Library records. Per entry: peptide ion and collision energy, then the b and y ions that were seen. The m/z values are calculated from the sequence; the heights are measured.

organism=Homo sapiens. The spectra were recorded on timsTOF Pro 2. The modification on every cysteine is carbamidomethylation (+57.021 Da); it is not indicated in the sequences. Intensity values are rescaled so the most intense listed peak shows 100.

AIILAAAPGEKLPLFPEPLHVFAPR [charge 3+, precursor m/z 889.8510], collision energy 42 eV
298.213 43 b3
411.297 11 b4
468.774 100 y8++
482.334 26 b5
490.277 11 y4
533.296 34 y9++
553.371 71 b6
574.856 53 b12++
581.822 92 y10++
624.408 45 b7
655.356 77 y11++
936.541 23 y8
1022.573 62 y18++
1065.584 31 y9
1093.610 12 y20++
1129.128 31 y21++
1148.704 57 b12
1162.637 44 y10
1185.670 24 y22++
1247.217 11 b24++
1309.705 31 y11
1358.841 34 b14
1519.842 12 y13

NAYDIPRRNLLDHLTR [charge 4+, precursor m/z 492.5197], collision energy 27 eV
389.251 58 y3
526.310 66 y4
641.337 48 y5
647.379 46 y10++
721.381 100 b12++
1100.560 44 b9

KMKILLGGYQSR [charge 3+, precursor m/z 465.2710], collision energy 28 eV
262.151 100 y2
388.238 13 b3
390.210 23 y3
501.322 27 b4
553.273 24 y4
610.294 34 y5
614.406 67 b5
667.316 75 y6
780.400 11 y7
893.484 12 y8
1006.568 40 y9

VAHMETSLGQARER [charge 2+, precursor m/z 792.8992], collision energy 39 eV
304.162 63 y2
308.172 21 b3
439.212 82 b4
460.263 77 y3
568.255 100 b5
669.302 68 b6
716.380 86 y6
1017.544 37 y9
1146.586 35 y10
1277.627 47 y11
1281.637 42 b12
1410.679 49 b13

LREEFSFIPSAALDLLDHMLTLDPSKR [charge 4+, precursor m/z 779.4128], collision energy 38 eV
487.299 100 y4
511.769 42 b8++
528.278 53 b4
599.324 52 y10++
602.326 91 y5
656.838 28 y11++
762.378 25 b6
769.922 34 y13++
816.457 25 y7
827.435 48 y14++
883.977 47 y15++
909.446 51 b7
929.541 28 y8
998.530 29 y18++
1022.531 11 b8
1047.057 93 y19++
1060.582 23 y9
1197.641 15 y10
1277.652 42 b11
1312.668 25 y11
1314.672 41 b23++
1425.752 10 y12

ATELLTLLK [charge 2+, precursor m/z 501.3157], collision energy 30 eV
260.197 73 y2
302.135 16 b3
373.281 96 y3
587.413 100 y5
700.497 88 y6

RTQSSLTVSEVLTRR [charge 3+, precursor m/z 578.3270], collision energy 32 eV
322.714 82 y5++
386.215 100 b3
387.235 85 y6++
387.709 61 b7++
430.751 54 y7++
437.243 26 b8++
473.247 100 b4
480.285 48 y8++
480.759 75 b9++
530.809 36 y9++
545.352 93 y4
560.279 57 b5
644.420 20 y5
673.363 43 b6
674.383 74 y12++
738.412 97 y13++
773.463 21 y6
774.410 51 b7
779.931 84 b14++
788.936 77 y14++
860.495 54 y7
873.479 36 b8
959.563 39 y8
960.511 16 b9
1089.553 75 b10
1188.622 85 b11

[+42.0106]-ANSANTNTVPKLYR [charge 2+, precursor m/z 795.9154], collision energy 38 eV
315.130 54 b3
338.182 30 y2
386.167 19 b4
451.266 49 y3
500.210 17 b5
579.361 33 y4
601.258 100 b6
676.414 56 y5
775.482 15 y6
816.348 13 b8
876.530 7 y7
990.573 27 y8
1091.621 25 y9
1205.664 31 y10
1276.701 7 y11
1416.712 9 b13
1477.776 15 y13